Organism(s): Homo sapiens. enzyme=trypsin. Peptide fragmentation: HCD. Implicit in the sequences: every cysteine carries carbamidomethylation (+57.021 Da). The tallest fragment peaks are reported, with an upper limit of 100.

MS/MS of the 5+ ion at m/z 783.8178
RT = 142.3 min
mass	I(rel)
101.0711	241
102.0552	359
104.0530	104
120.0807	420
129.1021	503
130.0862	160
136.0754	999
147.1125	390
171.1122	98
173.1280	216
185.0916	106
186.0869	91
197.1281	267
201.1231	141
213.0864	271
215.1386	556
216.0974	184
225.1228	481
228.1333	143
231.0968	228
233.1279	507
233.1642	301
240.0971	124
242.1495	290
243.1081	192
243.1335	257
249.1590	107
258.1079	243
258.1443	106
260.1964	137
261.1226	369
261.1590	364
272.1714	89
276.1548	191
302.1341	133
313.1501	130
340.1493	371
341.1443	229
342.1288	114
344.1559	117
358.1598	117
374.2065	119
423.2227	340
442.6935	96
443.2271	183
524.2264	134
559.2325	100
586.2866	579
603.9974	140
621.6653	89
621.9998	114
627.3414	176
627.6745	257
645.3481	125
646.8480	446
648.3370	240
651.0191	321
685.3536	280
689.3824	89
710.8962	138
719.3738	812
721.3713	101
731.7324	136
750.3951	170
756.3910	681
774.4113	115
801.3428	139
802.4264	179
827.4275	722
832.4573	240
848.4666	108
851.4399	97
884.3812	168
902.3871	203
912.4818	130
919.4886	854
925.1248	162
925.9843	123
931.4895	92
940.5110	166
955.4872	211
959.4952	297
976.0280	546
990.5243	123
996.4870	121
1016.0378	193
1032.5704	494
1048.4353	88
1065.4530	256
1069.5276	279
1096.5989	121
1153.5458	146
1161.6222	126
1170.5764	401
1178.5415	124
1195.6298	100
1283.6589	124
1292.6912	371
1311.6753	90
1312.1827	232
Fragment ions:
147.1125	y1 +K
260.1964	y2 +I
648.3370	y5 +CDL
719.3738	y6 +A
832.4573	y7 +I
919.4886	y8 +S
1032.5704	y9 +I
1195.6298	y10 +Y
1292.6912	y11 +P
646.8480	y11++
940.5110	b17++
627.3414	b17+++
976.0280	b18++ +A
651.0191	b18+++
1096.5989	b20++ +LQ
774.4113	b21+++ +E
1311.6753	b24++ +TEA
129.1021	y1-H2O
130.0862	y1-NH3
258.1443	int SGI
302.1341	int TEA
341.1443	int PEN
374.2065	int PYI
101.0711	Q immonium
102.0552	E immonium
136.0754	Y immonium
627.6745	b17+++ M+1
1312.1827	b24++ M+1
Best hit: KVSGIKEEIKEPENINAALQETEAPYISIACDLIK isolated at M+1
Confidence in the match: highly likely
Molecular formula: C172H285N43O58S; Bonds covered: 13 of 34; Protein match: Reticulon-4 (RTN4, Q9NQC3); Species: Homo sapiens; Neutral mass: 3914.053 Da (M+1 peak)